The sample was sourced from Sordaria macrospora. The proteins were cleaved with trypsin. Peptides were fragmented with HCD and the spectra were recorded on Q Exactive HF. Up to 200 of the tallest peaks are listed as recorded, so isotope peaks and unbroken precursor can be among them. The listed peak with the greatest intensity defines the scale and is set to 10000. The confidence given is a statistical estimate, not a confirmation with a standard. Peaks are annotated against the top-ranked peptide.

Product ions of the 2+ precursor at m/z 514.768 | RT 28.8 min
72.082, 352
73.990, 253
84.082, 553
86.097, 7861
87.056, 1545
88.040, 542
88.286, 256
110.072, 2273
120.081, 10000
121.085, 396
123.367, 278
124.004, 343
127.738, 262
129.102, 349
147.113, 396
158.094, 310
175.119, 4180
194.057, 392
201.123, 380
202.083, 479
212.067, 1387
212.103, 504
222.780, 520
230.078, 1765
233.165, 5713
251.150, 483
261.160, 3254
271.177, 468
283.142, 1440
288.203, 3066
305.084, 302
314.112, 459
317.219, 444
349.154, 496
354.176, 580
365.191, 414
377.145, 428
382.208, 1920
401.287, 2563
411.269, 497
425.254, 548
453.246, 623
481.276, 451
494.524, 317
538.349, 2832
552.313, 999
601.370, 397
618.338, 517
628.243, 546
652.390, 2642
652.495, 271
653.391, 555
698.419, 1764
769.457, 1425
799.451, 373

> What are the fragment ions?
120.081 = imm(F), 86.097 = imm(L/I), 175.119 = y1, 288.203 = y2, 652.390 = y5, 401.287 = y3, 110.072 = imm(H), 230.078 = internal DN, 87.056 = imm(N), 653.391 = y5 M+1, 628.243 = b5, 88.040 = imm(D), 349.154 = a3, 202.083 = internal DN-28, 271.177 = y2-17, 377.145 = b3, 365.191 = internal HNI, 121.085 = imm(F) M+1, 158.094 = y1-17

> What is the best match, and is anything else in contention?
FDNHNILR
Confidence in the match: probable
Looks chimeric with: IFAPNAVVAK (2+, m/z 515.31): 147.113 = y1, 261.160 = b2, 317.219 = y3, 601.370 = y6, 698.419 = y7, 769.457 = y8